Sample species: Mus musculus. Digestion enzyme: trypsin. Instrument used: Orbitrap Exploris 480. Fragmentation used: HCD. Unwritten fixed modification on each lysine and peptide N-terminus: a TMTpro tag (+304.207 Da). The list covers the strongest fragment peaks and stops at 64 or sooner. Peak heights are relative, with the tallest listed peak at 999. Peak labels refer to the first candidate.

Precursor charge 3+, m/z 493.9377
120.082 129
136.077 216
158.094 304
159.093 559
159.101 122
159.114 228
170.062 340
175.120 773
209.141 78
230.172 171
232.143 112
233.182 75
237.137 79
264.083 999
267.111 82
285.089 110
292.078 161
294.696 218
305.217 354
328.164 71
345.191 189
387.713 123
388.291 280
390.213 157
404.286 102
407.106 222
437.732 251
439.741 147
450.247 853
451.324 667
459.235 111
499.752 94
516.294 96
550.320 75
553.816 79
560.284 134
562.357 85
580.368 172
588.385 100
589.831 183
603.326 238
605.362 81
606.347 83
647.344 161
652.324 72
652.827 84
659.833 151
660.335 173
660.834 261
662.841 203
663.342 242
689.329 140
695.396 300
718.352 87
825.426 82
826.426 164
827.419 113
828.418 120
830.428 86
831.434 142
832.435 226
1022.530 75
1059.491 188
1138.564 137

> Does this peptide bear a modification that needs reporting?
Negative.

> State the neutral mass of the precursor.
1478.791 Da, the result of (m/z minus 1.00728) times 3.

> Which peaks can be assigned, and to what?
175.120: y1 +R, 232.143: y2 +G, 516.294: y5 +GLN, 603.326: y6 +S, 718.352: y7 +D, 437.732: y8++ +R, 404.286: b1 +V, 606.347: b3 +SD, 158.094: y1-NH3, 1059.491: y10-NH3, 305.217: tag ion

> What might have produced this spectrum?
VSDRDSGLNGR
Confidence: 99%
Next best: n/a

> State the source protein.
Protocadherin-19 (Pcdh19, Q80TF3), residues 373 to 383.

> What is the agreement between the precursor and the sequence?
Theory gives m/z 493.9327; the error is then +10.2 ppm.

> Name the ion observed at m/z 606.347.
For m/z 606.347, the assignment is b3: the first 3 residues (VSD), charge 1+.

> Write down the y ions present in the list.
y1, y2, y5, y6, y7 and y8.